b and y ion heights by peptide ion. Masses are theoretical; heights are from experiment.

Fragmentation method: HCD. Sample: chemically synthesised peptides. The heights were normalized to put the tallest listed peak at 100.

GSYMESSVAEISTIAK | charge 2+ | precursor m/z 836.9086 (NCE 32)
832.477 (100.0) y(8)
1105.610 (89.0) y(11)
1234.652 (66.0) y(12)
308.124 (55.0) b(3)
519.314 (54.0) y(5)
1018.578 (48.0) y(10)
931.546 (40.0) y(9)
761.440 (34.0) y(7)
632.398 (29.0) y(6)
218.150 (23.0) y(2)
1365.693 (21.0) y(13)
432.282 (19.0) y(4)
147.113 (15.0) y(1)
331.234 (14.0) y(3)
439.165 (9.0) b(4)
568.207 (8.0) b(5)
655.239 (4.0) b(6)
145.061 (2.0) b(2)

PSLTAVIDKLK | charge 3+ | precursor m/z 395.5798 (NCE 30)
503.319 (100.0) y(4)
616.403 (92.0) y(5)
470.261 (50.0) b(5)
260.197 (34.0) y(2)
388.292 (34.0) y(3)
399.224 (24.0) b(4)
185.092 (20.0) b(2)
298.176 (18.0) b(3)
569.329 (16.0) b(6)
715.471 (16.0) y(6)
147.113 (14.0) y(1)
308.705 (12.0) y(5)++
786.508 (11.0) y(7)
887.556 (11.0) y(8)
444.282 (6.0) y(8)++
252.163 (4.0) y(4)++
544.340 (3.0) y(10)++
194.650 (1.0) y(3)++
393.758 (1.0) y(7)++
500.824 (1.0) y(9)++

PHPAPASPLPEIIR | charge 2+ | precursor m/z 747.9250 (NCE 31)
1260.731 (100.0) y(12)
235.119 (99.0) b(2)
1092.641 (36.0) y(10)
546.824 (23.0) y(10)++
630.869 (15.0) y(12)++
403.209 (13.0) b(4)
837.519 (13.0) y(7)
924.551 (7.0) y(8)
1163.678 (7.0) y(11)
699.399 (5.0) y(13)++
175.119 (3.0) y(1)
627.382 (3.0) y(5)
995.588 (3.0) y(9)
332.172 (1.0) b(3)
401.287 (1.0) y(3)
462.779 (1.0) y(8)++

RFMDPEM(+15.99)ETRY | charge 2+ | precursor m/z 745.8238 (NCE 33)
550.244 (100.0) b(4)
941.403 (17.0) y(7)
439.230 (16.0) y(3)
776.340 (7.0) b(6)
435.217 (3.0) b(3)
655.287 (3.0) b(10)++
182.081 (2.0) y(1)
338.182 (2.0) y(2)
715.308 (2.0) y(5)
923.375 (2.0) b(7)
1052.418 (2.0) b(8)
304.177 (1.0) b(2)
568.273 (1.0) y(4)

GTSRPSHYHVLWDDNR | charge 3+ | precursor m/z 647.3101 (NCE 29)
512.241 (100.0) b(9)++
818.379 (100.0) y(6)
289.162 (67.0) y(2)
561.776 (59.0) b(10)++
886.417 (57.0) b(8)
705.295 (55.0) y(5)
917.448 (52.0) y(7)
826.384 (40.0) b(14)++
618.318 (31.0) b(11)++
362.180 (20.0) b(7)++
723.353 (20.0) b(7)
769.860 (20.0) y(12)++
527.757 (19.0) y(8)++
609.289 (18.0) y(9)++
519.216 (17.0) y(4)
175.119 (16.0) y(1)
404.189 (15.0) y(3)
443.712 (7.0) b(8)++
402.210 (6.0) b(4)